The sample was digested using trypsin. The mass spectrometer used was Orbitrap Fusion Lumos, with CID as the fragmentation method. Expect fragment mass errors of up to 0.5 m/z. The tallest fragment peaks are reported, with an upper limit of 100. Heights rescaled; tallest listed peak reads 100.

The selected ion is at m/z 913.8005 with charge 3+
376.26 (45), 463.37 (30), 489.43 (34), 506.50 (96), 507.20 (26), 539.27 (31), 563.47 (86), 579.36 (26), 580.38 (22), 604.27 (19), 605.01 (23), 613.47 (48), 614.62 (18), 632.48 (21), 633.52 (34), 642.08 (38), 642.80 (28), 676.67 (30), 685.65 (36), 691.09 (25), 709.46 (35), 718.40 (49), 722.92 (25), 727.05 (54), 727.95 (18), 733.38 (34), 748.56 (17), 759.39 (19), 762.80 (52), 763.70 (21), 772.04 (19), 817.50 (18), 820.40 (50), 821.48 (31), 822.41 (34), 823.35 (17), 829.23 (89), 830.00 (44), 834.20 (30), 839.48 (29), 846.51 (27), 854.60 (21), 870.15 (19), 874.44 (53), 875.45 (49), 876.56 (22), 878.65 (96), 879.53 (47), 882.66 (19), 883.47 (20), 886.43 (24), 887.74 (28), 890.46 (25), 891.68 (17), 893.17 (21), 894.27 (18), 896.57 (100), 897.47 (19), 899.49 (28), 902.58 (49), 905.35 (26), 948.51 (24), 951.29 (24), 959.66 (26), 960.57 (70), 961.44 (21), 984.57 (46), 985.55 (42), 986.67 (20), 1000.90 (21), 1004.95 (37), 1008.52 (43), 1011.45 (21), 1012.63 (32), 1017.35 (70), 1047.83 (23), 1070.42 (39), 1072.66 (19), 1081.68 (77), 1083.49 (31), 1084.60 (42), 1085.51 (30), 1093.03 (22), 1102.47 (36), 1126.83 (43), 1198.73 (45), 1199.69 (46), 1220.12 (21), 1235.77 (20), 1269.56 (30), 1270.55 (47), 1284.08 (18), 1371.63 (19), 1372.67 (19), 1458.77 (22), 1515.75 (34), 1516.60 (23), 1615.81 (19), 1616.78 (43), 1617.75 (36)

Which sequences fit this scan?
(tmt)-C(cam)LELEHLTGSTADVYLEYIQR
Estimated confidence: 0.99

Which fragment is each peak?
m/z 579.36: y4
m/z 984.57: y7
m/z 1083.49: y8
m/z 1198.73: y9
m/z 1269.56: y10
m/z 1615.81: y14
m/z 632.48: b3
m/z 874.44: b5
m/z 1011.45: b6
m/z 506.50: b6^2
m/z 613.47: b8^2
m/z 642.08: b9^2
m/z 829.23: b13^2
m/z 878.65: b14^2
m/z 951.29: b15-18^2
m/z 846.51: a5
m/z 685.65: b10^2 or y11^2

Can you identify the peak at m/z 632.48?
m/z 632.48 is assigned as b3, that is, the first 3 residues (CLE), charge 1+.